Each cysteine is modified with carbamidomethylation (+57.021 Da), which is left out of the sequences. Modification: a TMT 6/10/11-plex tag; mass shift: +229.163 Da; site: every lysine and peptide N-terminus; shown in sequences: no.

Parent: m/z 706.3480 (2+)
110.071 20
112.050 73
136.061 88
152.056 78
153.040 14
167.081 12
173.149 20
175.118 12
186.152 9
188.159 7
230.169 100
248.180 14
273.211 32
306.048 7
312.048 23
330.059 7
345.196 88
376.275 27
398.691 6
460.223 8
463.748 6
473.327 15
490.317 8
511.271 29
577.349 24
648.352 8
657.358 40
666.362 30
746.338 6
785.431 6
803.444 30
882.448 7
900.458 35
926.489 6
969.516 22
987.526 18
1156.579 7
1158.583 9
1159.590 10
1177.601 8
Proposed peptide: DPS[Phospho]PESNK (99%)
Error: +1.2 ppm | Explained intensity: 39% | Cleavages seen: 5 of 7 | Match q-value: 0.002 | Residues the ladder does not order: P2-S3, P4-E5
Interpreted peaks: tag ion 230.169, b1 345.196, parent-H3PO4²⁺ 657.358, y5 803.444, b3-H3PO4 511.271, y1 376.275, y3 577.349, y7-H3PO4 969.516, y2 490.317, y5-H2O 785.431

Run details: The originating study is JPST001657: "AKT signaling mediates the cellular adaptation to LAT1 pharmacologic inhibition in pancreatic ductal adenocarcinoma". Origin (species): Homo sapiens. The proteins underwent trypsin digestion. These spectra were measured on Q Exactive.